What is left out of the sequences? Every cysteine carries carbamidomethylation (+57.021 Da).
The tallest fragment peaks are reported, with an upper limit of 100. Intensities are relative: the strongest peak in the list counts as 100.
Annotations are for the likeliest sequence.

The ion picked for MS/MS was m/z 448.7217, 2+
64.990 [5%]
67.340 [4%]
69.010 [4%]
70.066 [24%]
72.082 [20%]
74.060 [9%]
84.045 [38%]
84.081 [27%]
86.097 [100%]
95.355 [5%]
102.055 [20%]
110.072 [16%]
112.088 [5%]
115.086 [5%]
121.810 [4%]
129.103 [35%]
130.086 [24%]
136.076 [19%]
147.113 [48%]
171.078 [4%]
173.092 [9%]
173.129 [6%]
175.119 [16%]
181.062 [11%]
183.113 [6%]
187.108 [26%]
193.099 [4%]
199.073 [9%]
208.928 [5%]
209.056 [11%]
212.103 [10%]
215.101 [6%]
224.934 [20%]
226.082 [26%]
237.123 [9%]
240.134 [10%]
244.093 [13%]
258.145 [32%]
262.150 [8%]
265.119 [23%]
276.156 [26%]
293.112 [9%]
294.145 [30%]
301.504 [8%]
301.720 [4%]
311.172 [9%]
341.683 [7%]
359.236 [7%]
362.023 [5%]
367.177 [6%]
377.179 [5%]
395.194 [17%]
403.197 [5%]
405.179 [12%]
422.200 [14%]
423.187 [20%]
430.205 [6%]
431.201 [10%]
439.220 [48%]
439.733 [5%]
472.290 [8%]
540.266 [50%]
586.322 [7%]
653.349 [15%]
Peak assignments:
m/z 74.060: imm T
m/z 84.045: imm E-H2O
m/z 84.081: imm K-NH3
m/z 86.097: imm L/I
m/z 102.055: a1
m/z 129.103: y1-H2O
m/z 130.086: y1-NH3
m/z 136.076: imm Y
m/z 147.113: y1
m/z 226.082: b2-H2O
m/z 237.123: int. TY-CO
m/z 244.093: b2
m/z 258.145: y2-H2O
m/z 265.119: int. TY
m/z 276.156: y2
m/z 293.112: int. YE
m/z 439.220: y3
m/z 540.266: y4
m/z 653.349: y5
Peptide candidates:
1. ENLTYEK (99%)
Calculated mass: 895.4287 Da
Cleavages seen: 5 of 6
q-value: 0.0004
Observed mass: 895.429 Da

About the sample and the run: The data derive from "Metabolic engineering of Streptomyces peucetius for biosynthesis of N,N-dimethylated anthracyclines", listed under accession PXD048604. Sampled organism(s): Streptomyces peucetius subsp. caesius. Proteins were subjected to digestion with trypsin. Mass spectrometer: Q Exactive HF. Fragmentation method: HCD.